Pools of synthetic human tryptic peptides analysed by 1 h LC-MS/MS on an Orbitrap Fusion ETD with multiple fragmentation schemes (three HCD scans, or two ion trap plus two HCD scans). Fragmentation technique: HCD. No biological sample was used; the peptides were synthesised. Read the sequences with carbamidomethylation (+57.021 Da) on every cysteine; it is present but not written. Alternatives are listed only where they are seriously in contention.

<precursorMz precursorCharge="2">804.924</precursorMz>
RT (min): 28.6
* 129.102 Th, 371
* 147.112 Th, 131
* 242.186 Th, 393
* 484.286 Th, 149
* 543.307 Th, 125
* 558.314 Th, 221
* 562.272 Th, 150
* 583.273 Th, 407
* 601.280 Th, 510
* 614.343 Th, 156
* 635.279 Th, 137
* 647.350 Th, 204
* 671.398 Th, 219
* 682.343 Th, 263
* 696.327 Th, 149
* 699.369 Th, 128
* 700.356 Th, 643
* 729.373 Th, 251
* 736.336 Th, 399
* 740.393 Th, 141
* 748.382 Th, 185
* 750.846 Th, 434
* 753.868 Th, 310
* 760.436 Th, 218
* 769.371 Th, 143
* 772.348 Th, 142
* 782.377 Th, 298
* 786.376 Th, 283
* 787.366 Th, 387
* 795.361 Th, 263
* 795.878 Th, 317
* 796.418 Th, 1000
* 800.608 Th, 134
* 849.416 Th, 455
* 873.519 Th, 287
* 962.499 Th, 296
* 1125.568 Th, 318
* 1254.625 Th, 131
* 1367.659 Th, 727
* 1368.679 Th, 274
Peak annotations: y1 +K = 147.112, y5 = 635.279, y6 +T = 736.336, y7 +I = 849.416, y8 +L = 962.499, y9 +Y = 1125.568, y11 +NQ = 1367.659, y12++ +K = 748.382, b2 +IK = 242.186, b4 +NQ = 484.286, b5 +Y = 647.350, b6 +L = 760.436, b7 +I = 873.519, y1-H2O = 129.102, precursor-NH3++ = 796.418
Proposed sequence: IKNQYLITNCVDK [confident]
Modified residues: only the fixed ones; Molecular formula: C70H117N19O22S; Calculated monoisotopic mass: 1607.8341 Da; Matched intensity: 45%; Bonds covered: 8 of 12; Residues whose order the peaks leave open: N3-Q4, N9-D12